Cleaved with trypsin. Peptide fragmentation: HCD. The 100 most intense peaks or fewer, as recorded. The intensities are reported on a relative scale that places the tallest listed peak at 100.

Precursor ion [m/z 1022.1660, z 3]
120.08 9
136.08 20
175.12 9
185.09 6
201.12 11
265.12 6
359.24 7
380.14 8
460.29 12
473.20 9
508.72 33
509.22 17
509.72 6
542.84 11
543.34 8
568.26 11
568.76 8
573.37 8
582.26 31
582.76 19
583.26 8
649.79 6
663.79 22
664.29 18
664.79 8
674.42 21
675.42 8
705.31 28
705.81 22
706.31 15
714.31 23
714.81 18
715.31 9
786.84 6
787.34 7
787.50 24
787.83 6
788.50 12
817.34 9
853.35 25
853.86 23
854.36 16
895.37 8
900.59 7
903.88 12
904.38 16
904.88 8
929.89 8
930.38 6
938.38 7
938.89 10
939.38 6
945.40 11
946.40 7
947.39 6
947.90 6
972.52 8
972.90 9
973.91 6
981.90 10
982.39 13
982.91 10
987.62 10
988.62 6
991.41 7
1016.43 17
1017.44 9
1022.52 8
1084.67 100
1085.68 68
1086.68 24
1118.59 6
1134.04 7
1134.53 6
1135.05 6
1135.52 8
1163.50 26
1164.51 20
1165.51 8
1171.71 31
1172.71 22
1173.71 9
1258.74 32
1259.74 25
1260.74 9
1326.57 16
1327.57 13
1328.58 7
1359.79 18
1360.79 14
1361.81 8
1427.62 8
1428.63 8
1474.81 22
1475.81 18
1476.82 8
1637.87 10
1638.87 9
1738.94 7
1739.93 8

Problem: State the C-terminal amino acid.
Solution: Arginine, written R.

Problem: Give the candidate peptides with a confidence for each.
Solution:
1) SC[Carbamidomethyl]HRFEQAFYTYDTSSPSILTLTAIR | 99%

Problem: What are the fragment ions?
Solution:
immonium F	120.08
immonium Y	136.08
y_1	175.12
internal SP	185.09
internal SI	201.12
internal YT	265.12
y_3	359.24
internal TYD	380.14
y_4	460.29
b_7^2	473.20
b_8^2	508.72
b_8^2 isotope	509.22
b_8^2 2nd isotope	509.72
y_10^2	542.84
y_10^2 isotope	543.34
y_5	573.37
b_9^2	582.26
b_9^2 isotope	582.76
b_9^2 2nd isotope	583.26
b_10^2	663.79
b_10^2 isotope	664.29
b_10^2 2nd isotope	664.79
y_6	674.42
y_6 isotope	675.42
b_11-18^2	705.31
b_11-18^2 isotope	705.81
b_11-18^2 2nd isotope	706.31
b_11^2	714.31
b_11^2 isotope	714.81
b_11^2 2nd isotope	715.31
b_12-18^2	786.84
b_12-17^2	787.34
y_7	787.50
b_12-17^2 isotope	787.83
y_7 isotope	788.50
b_6	817.34
b_13^2	853.35
b_13^2 isotope	853.86
b_13^2 2nd isotope	854.36
b_14-17^2	895.37
y_8	900.59
b_14^2	903.88
b_14^2 isotope	904.38
b_14^2 2nd isotope	904.88
b_15-18^2	938.38
b_15-17^2	938.89
b_15-17^2 isotope	939.38
b_7	945.40
b_7 isotope	946.40
b_15^2	947.39
b_15^2 isotope	947.90
b_16-18^2	981.90
y_9	987.62
y_9 isotope	988.62
b_8	1016.43
b_8 isotope	1017.44
y_10	1084.67
y_10 isotope	1085.68
y_10 2nd isotope	1086.68
b_9	1163.50
b_9 isotope	1164.51
b_9 2nd isotope	1165.51
y_11	1171.71
y_11 isotope	1172.71
y_11 2nd isotope	1173.71
y_12	1258.74
y_12 isotope	1259.74
y_12 2nd isotope	1260.74
b_10	1326.57
b_10 isotope	1327.57
b_10 2nd isotope	1328.58
y_13	1359.79
y_13 isotope	1360.79
b_11	1427.62
b_11 isotope	1428.63
y_14	1474.81
y_14 isotope	1475.81
y_14 2nd isotope	1476.82
y_15	1637.87
y_15 isotope	1638.87
y_16	1738.94
y_16 isotope	1739.93

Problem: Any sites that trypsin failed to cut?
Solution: The peptide has 1, after R4.